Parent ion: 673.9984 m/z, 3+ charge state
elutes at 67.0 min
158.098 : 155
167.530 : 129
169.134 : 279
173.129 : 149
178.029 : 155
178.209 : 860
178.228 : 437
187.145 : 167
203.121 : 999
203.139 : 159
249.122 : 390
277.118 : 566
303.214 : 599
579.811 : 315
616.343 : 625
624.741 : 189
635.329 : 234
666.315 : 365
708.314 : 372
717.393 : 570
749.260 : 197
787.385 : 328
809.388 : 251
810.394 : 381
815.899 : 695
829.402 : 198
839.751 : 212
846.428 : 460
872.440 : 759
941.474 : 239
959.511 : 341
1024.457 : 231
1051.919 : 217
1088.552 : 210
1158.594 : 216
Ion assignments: y16^2 872.440 | y15^2 815.899 | b2 277.118 | a2 249.122 | y8 708.314 | y13^2 666.315 | y14^2 787.385 | b9-NH3 1158.594
ID: FELGK[GG]LMELHGEGSSSGK
How sure: high
Chemical formula: C86H138N24O30S
Theoretical neutral mass: 2018.9731 Da
Error: +0.1 ppm
Intensity explained: 29%
Backbone bonds with an ion: 5 of 17
Protein: Small ribosomal subunit protein eS1 (RPS3A, P61247)
Position in protein: 223-240
Residues whose order the peaks leave open: F1-E2, L6-H10, G11-K18

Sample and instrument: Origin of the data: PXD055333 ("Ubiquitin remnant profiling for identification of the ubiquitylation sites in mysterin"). Sample species: Homo sapiens. Sample details: strain: HEK293T; material: cells; genotype: mysterin RZ finger mutant (H4509A) overexpression; extract: K-ε-GG ubiquitin remnant peptide enrichment. Proteolytic enzyme: trypsin. Acquired on Orbitrap Fusion Lumos with HCD.